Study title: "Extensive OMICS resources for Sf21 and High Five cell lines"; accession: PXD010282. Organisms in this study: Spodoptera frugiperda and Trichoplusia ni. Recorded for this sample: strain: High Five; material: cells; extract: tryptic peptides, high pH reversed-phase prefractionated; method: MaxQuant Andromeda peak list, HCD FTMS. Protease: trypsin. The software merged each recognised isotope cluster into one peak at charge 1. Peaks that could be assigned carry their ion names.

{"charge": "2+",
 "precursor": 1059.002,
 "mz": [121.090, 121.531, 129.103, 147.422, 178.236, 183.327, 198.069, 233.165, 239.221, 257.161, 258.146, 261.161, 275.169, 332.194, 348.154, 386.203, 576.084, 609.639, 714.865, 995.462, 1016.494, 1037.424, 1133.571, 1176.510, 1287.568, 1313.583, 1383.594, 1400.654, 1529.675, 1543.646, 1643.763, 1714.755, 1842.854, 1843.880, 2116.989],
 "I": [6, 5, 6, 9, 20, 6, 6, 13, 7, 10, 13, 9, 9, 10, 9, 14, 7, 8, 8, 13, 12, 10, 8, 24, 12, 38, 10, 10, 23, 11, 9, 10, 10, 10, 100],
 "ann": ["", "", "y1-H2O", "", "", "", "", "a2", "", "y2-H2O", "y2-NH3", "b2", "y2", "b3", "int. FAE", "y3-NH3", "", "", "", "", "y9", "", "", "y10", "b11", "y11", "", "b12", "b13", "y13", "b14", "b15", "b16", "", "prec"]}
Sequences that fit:
* LFAELTEHC(cam)GELENAQQK (99%)
Modifications: carbamidomethylation on C9
Cleavages seen: 12 of 17
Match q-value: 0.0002
Protein match: Apoptosis inhibitor 5 (LOC113508414, A0A7E5X3L8)
Position in protein: 300-317
Species: Trichoplusia ni
Residues whose order the peaks leave open: L1-F2, E4-L5, T6-E7, G10-E11, Q17-K18